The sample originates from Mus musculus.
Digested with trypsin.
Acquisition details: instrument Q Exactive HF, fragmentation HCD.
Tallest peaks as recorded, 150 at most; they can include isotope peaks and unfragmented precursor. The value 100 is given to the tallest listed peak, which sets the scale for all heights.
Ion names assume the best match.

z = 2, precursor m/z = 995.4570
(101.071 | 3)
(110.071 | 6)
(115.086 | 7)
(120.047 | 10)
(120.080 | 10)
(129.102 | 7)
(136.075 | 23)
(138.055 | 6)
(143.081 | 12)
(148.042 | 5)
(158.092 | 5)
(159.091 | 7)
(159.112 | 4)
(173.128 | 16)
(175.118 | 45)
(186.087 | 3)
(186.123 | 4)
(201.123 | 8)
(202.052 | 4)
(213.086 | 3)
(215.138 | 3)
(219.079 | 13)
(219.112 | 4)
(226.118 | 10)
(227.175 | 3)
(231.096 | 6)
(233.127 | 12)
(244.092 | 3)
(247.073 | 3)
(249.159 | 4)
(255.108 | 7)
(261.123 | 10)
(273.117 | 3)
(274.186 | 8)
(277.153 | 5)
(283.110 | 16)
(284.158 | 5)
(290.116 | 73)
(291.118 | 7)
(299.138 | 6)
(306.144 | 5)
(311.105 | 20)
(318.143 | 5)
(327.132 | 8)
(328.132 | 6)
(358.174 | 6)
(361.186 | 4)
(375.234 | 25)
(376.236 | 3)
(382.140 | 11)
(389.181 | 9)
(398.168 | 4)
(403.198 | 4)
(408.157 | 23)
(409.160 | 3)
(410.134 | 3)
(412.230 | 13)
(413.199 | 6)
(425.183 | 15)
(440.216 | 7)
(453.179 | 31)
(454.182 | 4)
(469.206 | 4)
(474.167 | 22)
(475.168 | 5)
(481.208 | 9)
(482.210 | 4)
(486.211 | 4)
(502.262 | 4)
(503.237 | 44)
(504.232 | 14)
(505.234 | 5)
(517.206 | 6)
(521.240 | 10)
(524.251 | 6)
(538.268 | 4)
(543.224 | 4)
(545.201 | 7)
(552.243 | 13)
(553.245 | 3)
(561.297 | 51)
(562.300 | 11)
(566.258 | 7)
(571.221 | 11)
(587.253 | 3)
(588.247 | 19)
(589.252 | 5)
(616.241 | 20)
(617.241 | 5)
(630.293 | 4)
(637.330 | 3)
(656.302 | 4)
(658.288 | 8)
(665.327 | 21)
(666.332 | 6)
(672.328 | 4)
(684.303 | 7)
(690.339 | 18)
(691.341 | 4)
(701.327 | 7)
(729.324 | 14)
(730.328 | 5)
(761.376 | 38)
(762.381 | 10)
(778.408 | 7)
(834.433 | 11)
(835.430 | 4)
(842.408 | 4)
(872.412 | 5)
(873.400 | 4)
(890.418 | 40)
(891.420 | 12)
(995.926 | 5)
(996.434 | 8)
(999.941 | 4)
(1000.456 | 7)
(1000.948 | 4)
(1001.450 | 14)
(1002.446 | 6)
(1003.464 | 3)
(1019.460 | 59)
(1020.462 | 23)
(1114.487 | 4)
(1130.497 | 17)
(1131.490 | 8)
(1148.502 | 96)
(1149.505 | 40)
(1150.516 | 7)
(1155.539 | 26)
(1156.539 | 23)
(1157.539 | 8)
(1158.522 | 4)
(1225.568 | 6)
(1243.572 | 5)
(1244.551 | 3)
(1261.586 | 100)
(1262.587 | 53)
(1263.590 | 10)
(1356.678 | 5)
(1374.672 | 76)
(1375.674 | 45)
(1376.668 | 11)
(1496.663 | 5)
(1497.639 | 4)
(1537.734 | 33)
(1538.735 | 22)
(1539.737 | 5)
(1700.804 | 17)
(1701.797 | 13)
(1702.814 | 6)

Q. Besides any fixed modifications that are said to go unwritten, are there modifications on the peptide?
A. Yes: oxidation on M3.

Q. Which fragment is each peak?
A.
- y1 +R, 175.118
- y2 +V, 274.186
- y3 +T, 375.234
- y5 +GE, 561.297
- y6 +E, 690.339
- y7 +A, 761.376
- y8 +E, 890.418
- y9 +E, 1019.460
- y10 +E, 1148.502
- y11 +L, 1261.586
- y12 +L, 1374.672
- y13 +Y, 1537.734
- y14 +Y, 1700.804
- b2 +AA, 143.081
- b3 +M[+15.9949], 290.116
- b4 +Y, 453.179
- b5 +Y, 616.241
- b6 +L, 729.324
- b7 +L, 842.408
- y1-NH3, 158.092
- y6-H2O, 672.328
- y8-H2O, 872.412
- y8-NH3, 873.400
- y9-H2O, 1001.450
- y10-H2O, 1130.497
- y11-H2O, 1243.572
- y11-NH3, 1244.551
- b3-CH4SO, 226.118
- b4-CH4SO, 389.181
- b5-CH4SO, 552.243
- b6-CH4SO, 665.327
- b7-CH4SO, 778.408
- a2, 115.086
- a4, 425.183
- a5, 588.247
- a6, 701.327
- internal TV-CO, 173.128
- internal TV, 201.123
- internal ET-H2O, 213.086
- internal AM[+15.9949], 219.079
- internal LL, 227.175
- internal ET, 231.096
- internal YL-CO, 249.159
- internal YL, 277.153
- internal M[+15.9949]Y-CO, 283.110
- internal YY-CO, 299.138
- internal M[+15.9949]Y, 311.105
- internal YY, 327.132
- internal AM[+15.9949]Y, 382.140
- internal YYL, 440.216
- internal M[+15.9949]YY, 474.167
- internal AM[+15.9949]YY, 545.201
- internal M[+15.9949]YYL, 587.253
- imm Y, 136.075
- b3 iso1, 291.118
- y3 iso1, 376.236
- b4 iso1, 454.182
- internal M[+15.9949]YY iso1, 475.168
- b5-CH4SO iso1, 553.245
- y5 iso1, 562.300
- a5 iso1, 589.252
- b5 iso1, 617.241
- b6-CH4SO iso1, 666.332
- y6 iso1, 691.341
- b6 iso1, 730.328
- y7 iso1, 762.381
- y8 iso1, 891.420
- y9-H2O iso1, 1002.446
- y9 iso1, 1020.462
- y10 iso1, 1149.505
- y10 iso2, 1150.516
- y11 iso1, 1262.587
- y11 iso2, 1263.590
- y12 iso1, 1375.674
- y12 iso2, 1376.668
- y13 iso1, 1538.735
- y13 iso2, 1539.737
- y14 iso1, 1701.797
- y14 iso2, 1702.814

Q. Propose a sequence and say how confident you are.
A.
1. AAM[+15.9949]YYLLEEEAEGETVR: 0.99

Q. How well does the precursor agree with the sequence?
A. By calculation the m/z is 995.4591, which means an error of -2.1 ppm.

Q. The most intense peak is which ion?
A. m/z 1261.586 corresponds to y11, i.e. the last 11 residues (LEEEAEGETVR), charge 1+.